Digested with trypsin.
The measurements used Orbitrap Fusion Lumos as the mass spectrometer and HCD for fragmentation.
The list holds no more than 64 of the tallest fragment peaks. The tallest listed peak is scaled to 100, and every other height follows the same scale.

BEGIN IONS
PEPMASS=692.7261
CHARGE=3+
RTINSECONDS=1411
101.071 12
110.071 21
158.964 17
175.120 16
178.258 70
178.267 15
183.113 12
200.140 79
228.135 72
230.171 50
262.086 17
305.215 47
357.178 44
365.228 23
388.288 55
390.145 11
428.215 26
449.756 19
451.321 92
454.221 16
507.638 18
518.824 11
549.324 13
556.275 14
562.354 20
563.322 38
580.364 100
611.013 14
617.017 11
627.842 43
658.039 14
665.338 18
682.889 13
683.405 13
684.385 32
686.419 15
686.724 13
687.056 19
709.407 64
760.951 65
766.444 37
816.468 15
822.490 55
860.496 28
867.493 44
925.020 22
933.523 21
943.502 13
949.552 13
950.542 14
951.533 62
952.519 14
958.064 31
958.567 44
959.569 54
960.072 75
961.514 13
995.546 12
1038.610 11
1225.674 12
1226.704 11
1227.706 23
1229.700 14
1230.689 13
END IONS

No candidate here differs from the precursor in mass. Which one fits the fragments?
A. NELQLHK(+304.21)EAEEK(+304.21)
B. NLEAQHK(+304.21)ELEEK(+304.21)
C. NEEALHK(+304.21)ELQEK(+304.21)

B
How many b and y ions does each candidate match? 6 for A, 15 for B and 3 for C.

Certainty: 0.99
Assigned peaks:
- y1+, 451.321
- y2+, 580.364
- y3+, 709.407
- y4+, 822.490
- y5+, 951.533
- y7++, 760.951
- y9++, 860.496
- y10++, 925.020
- y10+++, 617.017
- b2+, 228.135
- b3+, 357.178
- b4+, 428.215
- b5+, 556.275
- b7++, 563.322
- b8++, 627.842
- b9++, 684.385
- y2-H2O+, 562.354
- y5-H2O+, 933.523
- y8-NH3++, 816.468
- a2+, 200.140
- precursor-H2O+++, 686.724
- precursor-NH3+++, 687.056
- Imm-Q, 101.071
- Imm-H, 110.071
- tag ion, 305.215